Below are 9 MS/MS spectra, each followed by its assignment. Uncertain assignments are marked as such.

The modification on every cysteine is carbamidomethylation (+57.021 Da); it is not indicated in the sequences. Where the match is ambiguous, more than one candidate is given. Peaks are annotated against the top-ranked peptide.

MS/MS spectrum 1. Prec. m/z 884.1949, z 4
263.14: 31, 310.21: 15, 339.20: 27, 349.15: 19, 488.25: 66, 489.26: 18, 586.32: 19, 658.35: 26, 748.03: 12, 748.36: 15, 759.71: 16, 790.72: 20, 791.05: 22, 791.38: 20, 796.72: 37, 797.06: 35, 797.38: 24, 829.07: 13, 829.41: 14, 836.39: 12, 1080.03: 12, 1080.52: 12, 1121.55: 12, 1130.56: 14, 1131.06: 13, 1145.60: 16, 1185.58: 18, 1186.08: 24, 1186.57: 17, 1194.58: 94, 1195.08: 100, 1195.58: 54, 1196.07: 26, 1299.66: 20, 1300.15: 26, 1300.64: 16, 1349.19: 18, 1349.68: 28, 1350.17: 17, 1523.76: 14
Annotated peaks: none
Peptide call: none found

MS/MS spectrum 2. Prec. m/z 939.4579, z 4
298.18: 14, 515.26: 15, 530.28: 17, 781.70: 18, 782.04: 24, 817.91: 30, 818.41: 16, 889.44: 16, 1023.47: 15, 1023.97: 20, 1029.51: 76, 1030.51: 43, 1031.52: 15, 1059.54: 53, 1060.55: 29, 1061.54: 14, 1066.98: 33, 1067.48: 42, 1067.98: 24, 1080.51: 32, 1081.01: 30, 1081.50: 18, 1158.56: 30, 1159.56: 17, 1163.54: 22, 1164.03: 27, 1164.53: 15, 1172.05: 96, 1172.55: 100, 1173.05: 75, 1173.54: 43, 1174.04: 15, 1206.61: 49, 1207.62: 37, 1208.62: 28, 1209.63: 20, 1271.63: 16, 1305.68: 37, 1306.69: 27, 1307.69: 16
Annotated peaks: none
Peptide call: unknown

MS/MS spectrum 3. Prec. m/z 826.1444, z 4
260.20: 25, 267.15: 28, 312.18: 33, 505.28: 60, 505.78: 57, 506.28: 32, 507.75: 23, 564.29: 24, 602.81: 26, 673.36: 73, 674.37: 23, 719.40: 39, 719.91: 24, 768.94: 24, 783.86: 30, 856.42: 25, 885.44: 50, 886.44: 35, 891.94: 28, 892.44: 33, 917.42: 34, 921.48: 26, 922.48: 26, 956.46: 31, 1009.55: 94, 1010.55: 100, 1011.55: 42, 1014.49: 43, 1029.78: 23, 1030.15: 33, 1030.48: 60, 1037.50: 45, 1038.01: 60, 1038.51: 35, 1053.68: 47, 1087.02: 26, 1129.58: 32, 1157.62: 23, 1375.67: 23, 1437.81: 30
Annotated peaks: none
Peptide call: unidentified

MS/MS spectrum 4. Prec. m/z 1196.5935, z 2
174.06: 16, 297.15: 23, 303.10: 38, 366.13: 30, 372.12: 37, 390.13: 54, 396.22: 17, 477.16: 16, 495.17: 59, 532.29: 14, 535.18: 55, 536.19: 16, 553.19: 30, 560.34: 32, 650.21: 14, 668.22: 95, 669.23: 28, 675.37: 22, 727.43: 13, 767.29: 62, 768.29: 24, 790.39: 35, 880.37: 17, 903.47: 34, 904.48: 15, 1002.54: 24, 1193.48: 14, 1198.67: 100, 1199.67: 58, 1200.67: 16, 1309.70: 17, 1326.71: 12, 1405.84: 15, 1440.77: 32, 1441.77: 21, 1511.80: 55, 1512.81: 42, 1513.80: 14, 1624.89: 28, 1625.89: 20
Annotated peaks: none
Peptide call: unknown

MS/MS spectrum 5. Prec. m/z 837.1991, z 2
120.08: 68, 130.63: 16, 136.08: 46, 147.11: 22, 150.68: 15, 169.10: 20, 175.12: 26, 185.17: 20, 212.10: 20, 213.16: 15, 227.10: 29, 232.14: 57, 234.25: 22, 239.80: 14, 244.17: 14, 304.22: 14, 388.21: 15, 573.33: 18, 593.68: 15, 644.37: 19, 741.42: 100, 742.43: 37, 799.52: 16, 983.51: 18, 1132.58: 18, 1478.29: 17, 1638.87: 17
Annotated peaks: none
Peptide call: unidentified

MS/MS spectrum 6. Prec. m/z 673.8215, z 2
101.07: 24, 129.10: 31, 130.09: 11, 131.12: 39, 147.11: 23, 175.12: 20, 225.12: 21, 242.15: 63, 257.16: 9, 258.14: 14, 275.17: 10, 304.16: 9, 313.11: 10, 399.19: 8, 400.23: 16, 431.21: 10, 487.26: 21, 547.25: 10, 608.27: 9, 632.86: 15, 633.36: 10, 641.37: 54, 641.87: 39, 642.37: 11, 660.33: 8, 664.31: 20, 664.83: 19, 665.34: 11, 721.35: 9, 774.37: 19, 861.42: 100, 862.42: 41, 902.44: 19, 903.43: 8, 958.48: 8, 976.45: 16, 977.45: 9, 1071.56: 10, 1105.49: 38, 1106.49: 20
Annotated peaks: none
Peptide call: no peptide assigned

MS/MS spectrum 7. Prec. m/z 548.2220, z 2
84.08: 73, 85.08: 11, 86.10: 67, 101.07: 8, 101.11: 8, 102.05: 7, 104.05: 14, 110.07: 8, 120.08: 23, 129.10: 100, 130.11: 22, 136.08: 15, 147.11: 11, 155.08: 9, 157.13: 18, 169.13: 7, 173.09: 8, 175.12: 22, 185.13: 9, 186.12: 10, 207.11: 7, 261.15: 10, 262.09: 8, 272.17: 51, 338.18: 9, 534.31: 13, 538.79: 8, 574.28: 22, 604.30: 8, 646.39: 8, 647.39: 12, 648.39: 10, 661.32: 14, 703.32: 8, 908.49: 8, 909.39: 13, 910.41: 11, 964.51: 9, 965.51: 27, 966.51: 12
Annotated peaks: none
Peptide call: no peptide assigned

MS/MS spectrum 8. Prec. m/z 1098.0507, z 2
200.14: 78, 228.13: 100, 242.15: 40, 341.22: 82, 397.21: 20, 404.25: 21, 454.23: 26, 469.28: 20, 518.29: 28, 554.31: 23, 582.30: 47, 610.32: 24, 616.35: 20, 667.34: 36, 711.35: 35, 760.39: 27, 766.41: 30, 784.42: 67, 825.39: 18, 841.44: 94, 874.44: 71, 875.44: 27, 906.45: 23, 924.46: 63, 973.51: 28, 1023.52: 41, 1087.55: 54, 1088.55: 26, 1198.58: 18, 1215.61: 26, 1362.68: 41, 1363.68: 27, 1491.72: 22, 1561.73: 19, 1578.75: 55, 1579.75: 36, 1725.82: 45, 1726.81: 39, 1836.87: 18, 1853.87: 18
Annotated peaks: none
Peptide call: no reliable match

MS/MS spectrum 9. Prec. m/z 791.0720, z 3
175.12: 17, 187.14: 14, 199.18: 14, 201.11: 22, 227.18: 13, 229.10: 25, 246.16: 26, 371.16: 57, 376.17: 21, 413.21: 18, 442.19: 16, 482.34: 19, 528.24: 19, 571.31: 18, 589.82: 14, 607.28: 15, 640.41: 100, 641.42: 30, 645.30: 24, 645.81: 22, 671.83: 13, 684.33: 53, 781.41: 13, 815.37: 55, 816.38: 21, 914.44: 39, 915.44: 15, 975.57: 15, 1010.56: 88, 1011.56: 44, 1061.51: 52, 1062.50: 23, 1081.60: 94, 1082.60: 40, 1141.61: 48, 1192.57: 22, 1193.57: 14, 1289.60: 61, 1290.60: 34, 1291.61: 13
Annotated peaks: none
Peptide call: no confident match

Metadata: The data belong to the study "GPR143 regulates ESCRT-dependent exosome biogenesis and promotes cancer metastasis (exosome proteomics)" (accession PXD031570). Taxon: Homo sapiens. The instrument in this experiment was Q Exactive. Fragments were measured at unit resolution, so match them within 0.5 m/z.